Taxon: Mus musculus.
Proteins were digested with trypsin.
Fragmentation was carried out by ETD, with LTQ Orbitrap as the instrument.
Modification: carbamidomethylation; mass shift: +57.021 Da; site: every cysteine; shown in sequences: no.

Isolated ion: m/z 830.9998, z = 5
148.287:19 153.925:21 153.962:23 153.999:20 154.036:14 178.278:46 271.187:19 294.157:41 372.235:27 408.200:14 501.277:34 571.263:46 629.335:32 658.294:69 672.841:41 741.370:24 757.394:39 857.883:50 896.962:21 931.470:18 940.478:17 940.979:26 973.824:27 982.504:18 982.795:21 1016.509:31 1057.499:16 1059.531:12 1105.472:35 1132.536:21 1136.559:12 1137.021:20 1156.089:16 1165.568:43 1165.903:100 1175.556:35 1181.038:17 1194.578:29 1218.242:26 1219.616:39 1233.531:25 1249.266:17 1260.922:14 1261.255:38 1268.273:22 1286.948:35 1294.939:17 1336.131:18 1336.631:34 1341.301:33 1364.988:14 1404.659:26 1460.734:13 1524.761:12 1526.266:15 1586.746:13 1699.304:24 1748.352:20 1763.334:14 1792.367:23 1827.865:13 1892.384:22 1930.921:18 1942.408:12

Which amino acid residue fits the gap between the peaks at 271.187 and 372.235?
Here the gap is 101.048, a match for threonine (T) with its residue mass of 101.048.

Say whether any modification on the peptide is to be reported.
No, none to report.

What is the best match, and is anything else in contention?
RPTEQQQPQPHHIPTSAPVYQQPQQQQMTSSYGGYK 0.99

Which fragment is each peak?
{"271.19": "c2", "294.16": "z2", "372.24": "c3", "408.20": "z4", "501.28": "c4", "571.26": "z5", "629.34": "c5", "658.29": "z6", "672.84": "c11++", "741.37": "c12++", "757.39": "c6", "857.88": "z15++", "896.96": "c15++", "940.48": "c16++", "940.98": "c16++ isotope", "973.82": "c25+++", "982.50": "c8", "1016.51": "c26+++", "1057.50": "z28+++", "1105.47": "z10", "1132.54": "z30+++", "1136.56": "c29+++", "1137.02": "z20++", "1165.57": "c30+++", "1165.90": "c30+++ isotope", "1194.58": "c31+++", "1219.62": "c21++", "1233.53": "z11", "1260.92": "z33+++", "1261.26": "z33+++ isotope", "1286.95": "c34+++", "1336.13": "z24++", "1336.63": "z24++ isotope", "1341.30": "c35+++", "1404.66": "z25++"}

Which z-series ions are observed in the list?
z2, z4, z5, z6, z10, z11, z15, z20, z24, z25, z28, z30 and z33.

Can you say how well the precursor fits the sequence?
Compared with the calculated m/z (831.0016), the error amounts to -2.1 ppm.